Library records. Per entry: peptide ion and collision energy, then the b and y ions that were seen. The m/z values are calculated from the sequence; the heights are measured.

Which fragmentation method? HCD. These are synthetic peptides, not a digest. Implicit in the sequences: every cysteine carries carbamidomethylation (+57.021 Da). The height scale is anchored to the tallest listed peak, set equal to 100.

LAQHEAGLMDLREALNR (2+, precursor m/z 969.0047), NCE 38
175.119 : 100 = y1 | 185.128 : 11 = b2 | 450.246 : 23 = b4 | 473.283 : 39 = y4 | 579.289 : 52 = b5
602.326 : 23 = y5 | 650.326 : 39 = b6 | 679.864 : 45 = y12^2+ | 707.347 : 15 = b7 | 812.915 : 13 = y14^2+
820.431 : 40 = b8 | 871.511 : 79 = y7 | 951.472 : 39 = b9 | 1066.499 : 21 = b10

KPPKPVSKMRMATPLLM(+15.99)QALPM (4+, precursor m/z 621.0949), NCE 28
150.058 : 2 = y1 | 226.155 : 4 = b2 | 247.111 : 100 = y2 | 360.195 : 2 = y3 | 451.303 : 1 = b4
517.295 : 2 = b14^3+ | 554.990 : 5 = b15^3+ | 592.684 : 17 = b16^3+ | 641.696 : 23 = b17^3+ | 676.389 : 1 = b12^2+
684.382 : 27 = b18^3+ | 708.061 : 48 = b19^3+ | 726.913 : 5 = b13^2+ | 745.756 : 7 = b20^3+ | 775.439 : 1 = b14^2+
831.981 : 13 = b15^2+ | 888.523 : 23 = b16^2+ | 962.041 : 10 = b17^2+ | 1026.070 : 1 = b18^2+ | 1061.589 : 8 = b19^2+

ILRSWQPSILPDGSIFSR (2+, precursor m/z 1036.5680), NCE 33
175.119 : 17 = y1 | 227.175 : 3 = b2 | 383.277 : 10 = b3 | 409.219 : 2 = y3 | 470.309 : 2 = b4
609.336 : 2 = y5 | 656.388 : 2 = b5 | 666.357 : 100 = y6 | 784.446 : 13 = b6 | 878.437 : 17 = y8
923.484 : 6 = y16^2+ | 991.521 : 9 = y9 | 1081.615 : 9 = b9 | 1194.699 : 17 = b10 | 1288.690 : 33 = y12
1406.779 : 48 = b12 | 1416.748 : 4 = y13 | 1602.828 : 2 = y14

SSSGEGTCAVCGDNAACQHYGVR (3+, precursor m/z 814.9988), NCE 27
175.071 : 23 = b2 | 175.119 : 16 = y1 | 262.103 : 2 = b3 | 274.187 : 2 = y2 | 316.169 : 2 = y5^2+
319.125 : 6 = b4 | 331.209 : 22 = y3 | 380.198 : 2 = y6^2+ | 448.167 : 16 = b5 | 460.214 : 6 = y7^2+
494.272 : 21 = y4 | 495.732 : 7 = y8^2+ | 505.189 : 4 = b6 | 531.251 : 6 = y9^2+ | 588.272 : 12 = y10^2+
606.237 : 5 = b7 | 631.331 : 16 = y5 | 645.786 : 5 = y11^2+ | 674.297 : 28 = y12^2+ | 754.312 : 100 = y13^2+
759.390 : 11 = y6 | 766.267 : 2 = b8 | 803.846 : 55 = y14^2+ | 837.304 : 4 = b9 | 839.365 : 50 = y15^2+
919.380 : 75 = y16^2+ | 936.373 : 4 = b10 | 969.904 : 25 = y17^2+ | 990.457 : 23 = y8 | 998.415 : 83 = y18^2+
1061.495 : 5 = y9 | 1062.936 : 10 = y19^2+ | 1091.447 : 21 = y20^2+ | 1096.403 : 2 = b11 | 1134.963 : 18 = y21^2+
1175.537 : 7 = y10 | 1290.564 : 2 = y11 | 1347.586 : 10 = y12 | 1507.616 : 13 = y13 | 1606.685 : 2 = y14

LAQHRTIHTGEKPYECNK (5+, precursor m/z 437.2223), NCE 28
147.113 : 31 = y1 | 185.128 : 38 = b2 | 261.156 : 15 = y2 | 319.851 : 18 = b8^3+ | 354.201 : 14 = b6^2+
405.676 : 100 = y6^2+ | 409.189 : 24 = y10^3+ | 415.555 : 21 = b11^3+ | 421.186 : 20 = y3 | 454.875 : 22 = y11^3+
479.272 : 58 = b8^2+ | 550.229 : 42 = y4 | 562.756 : 52 = y9^2+ | 578.286 : 25 = y14^3+ | 613.280 : 79 = y10^2+
623.972 : 88 = y15^3+ | 641.316 : 22 = b16^3+ | 681.809 : 21 = y11^2+ | 707.395 : 46 = b6 | 713.292 : 48 = y5
810.345 : 95 = y6

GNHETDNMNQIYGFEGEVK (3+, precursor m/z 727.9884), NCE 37
147.113 : 38 = y1 | 246.181 : 34 = y2 | 309.131 : 14 = b3 | 432.245 : 42 = y4 | 438.173 : 29 = b4
539.221 : 12 = b5 | 561.288 : 18 = y5 | 571.220 : 7 = b10^2+ | 654.248 : 20 = b6 | 708.356 : 17 = y6
765.378 : 77 = y7 | 768.291 : 40 = b7 | 899.331 : 23 = b8 | 928.441 : 100 = y8 | 1013.374 : 14 = b9
1041.525 : 25 = y9 | 1141.433 : 16 = b10

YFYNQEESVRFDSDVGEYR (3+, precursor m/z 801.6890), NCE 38
175.119 : 55 = y1 | 311.139 : 46 = b2 | 338.182 : 77 = y2 | 524.246 : 15 = y4 | 622.289 : 4 = y10^2+
623.315 : 100 = y5 | 671.823 : 5 = y11^2+ | 715.339 : 25 = y12^2+ | 779.860 : 26 = y13^2+ | 825.374 : 50 = y7
844.382 : 17 = y14^2+ | 908.411 : 29 = y15^2+ | 940.401 : 13 = y8 | 940.410 : 13 = b15^2+ | 965.432 : 45 = y16^2+
1046.964 : 63 = y17^2+ | 1087.469 : 17 = y9 | 1120.498 : 10 = y18^2+

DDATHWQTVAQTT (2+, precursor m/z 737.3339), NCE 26
120.066 : 14 = y1 | 221.113 : 100 = y2 | 231.061 : 2 = b2 | 302.098 : 3 = b3 | 349.172 : 27 = y3
420.209 : 17 = y4 | 478.199 : 18 = b8^2+ | 527.733 : 21 = b9^2+ | 540.205 : 16 = b5 | 563.252 : 31 = b10^2+
620.325 : 7 = y6 | 627.281 : 13 = b11^2+ | 677.805 : 76 = b12^2+ | 726.284 : 23 = b6 | 854.343 : 41 = b7
934.463 : 2 = y8 | 955.390 : 49 = b8 | 1054.459 : 98 = b9 | 1125.496 : 84 = b10 | 1253.555 : 53 = b11

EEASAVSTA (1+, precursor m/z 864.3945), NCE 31
191.103 : 15 = y2 | 259.092 : 69 = b2 | 278.135 : 16 = y3 | 330.130 : 82 = b3 | 417.162 : 34 = b4
488.199 : 100 = b5 | 587.267 : 41 = b6

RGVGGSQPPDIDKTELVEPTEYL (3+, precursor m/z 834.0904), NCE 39
132.102 : 11 = y1 | 257.640 : 2 = b6^2+ | 295.165 : 28 = y2 | 370.220 : 3 = b4 | 427.241 : 5 = b5
514.273 : 16 = b6 | 622.308 : 7 = y5 | 642.332 : 100 = b7 | 704.863 : 5 = b14^2+ | 739.385 : 10 = b8
769.384 : 11 = b15^2+ | 825.926 : 3 = b16^2+ | 951.464 : 62 = b10 | 1064.548 : 16 = b11 | 1179.575 : 36 = b12
1307.670 : 4 = b13

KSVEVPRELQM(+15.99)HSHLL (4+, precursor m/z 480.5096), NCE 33
132.102 : 100 = y1 | 216.134 : 3 = b2 | 245.186 : 22 = y2 | 303.672 : 4 = y5^2+ | 377.189 : 2 = y6^2+
382.245 : 10 = y3 | 427.224 : 6 = y10^3+ | 438.568 : 2 = b11^3+ | 444.245 : 5 = b4 | 463.259 : 3 = b8^2+
492.598 : 4 = y12^3+ | 513.265 : 3 = b13^3+ | 519.801 : 9 = b9^2+ | 543.314 : 3 = b5 | 558.951 : 9 = b14^3+
583.830 : 6 = b10^2+ | 597.645 : 4 = y15^3+ | 606.336 : 7 = y5 | 688.859 : 21 = y11^2+ | 725.877 : 4 = b12^2+
738.393 : 11 = y12^2+ | 802.914 : 24 = y13^2+

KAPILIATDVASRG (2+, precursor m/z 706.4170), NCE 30
200.139 : 16 = b2 | 297.192 : 3 = b3 | 319.172 : 5 = y3 | 390.210 : 9 = y4 | 410.276 : 10 = b4
489.278 : 21 = y5 | 523.360 : 13 = b5 | 604.305 : 12 = y6 | 606.851 : 97 = y12^2+ | 636.444 : 17 = b6
642.370 : 15 = y13^2+ | 668.901 : 6 = b13^2+ | 705.353 : 46 = y7 | 707.481 : 3 = b7 | 776.390 : 100 = y8
889.474 : 96 = y9 | 923.556 : 5 = b9 | 1002.558 : 85 = y10 | 1115.642 : 16 = y11 | 1212.695 : 52 = y12
1283.732 : 14 = y13